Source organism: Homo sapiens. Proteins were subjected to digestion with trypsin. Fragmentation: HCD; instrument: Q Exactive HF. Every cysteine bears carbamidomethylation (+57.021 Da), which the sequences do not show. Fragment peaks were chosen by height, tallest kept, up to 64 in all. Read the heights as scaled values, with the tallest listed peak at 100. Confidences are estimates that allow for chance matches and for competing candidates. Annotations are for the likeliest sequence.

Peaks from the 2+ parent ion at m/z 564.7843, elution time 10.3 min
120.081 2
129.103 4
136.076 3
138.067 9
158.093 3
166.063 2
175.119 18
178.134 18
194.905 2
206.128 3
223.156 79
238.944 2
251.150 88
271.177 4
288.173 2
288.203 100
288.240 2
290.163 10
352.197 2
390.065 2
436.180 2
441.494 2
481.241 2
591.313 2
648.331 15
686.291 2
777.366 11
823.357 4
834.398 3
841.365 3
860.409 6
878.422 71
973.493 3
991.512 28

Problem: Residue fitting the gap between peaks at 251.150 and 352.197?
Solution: The residue matching the gap of 101.047 is threonine (T), residue mass 101.048.

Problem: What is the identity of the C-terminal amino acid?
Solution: R = arginine.

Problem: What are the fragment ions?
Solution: [(175.119, "y1 +R"), (288.203, "y2 +L"), (591.313, "y5 +STD"), (648.331, "y6 +G"), (878.422, "y8 +TE"), (991.512, "y9 +L"), (251.150, "b2 +HL"), (352.197, "b3 +T"), (481.241, "b4 +E"), (841.365, "b8"), (158.093, "y1-NH3"), (271.177, "y2-NH3"), (860.409, "y8-H2O"), (973.493, "y9-H2O"), (823.357, "b8-H2O"), (223.156, "a2")]

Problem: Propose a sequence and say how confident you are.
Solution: HLTEGSTDLR
Estimated probability: 99%

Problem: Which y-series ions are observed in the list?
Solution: y1, y2, y5, y6, y8 and y9.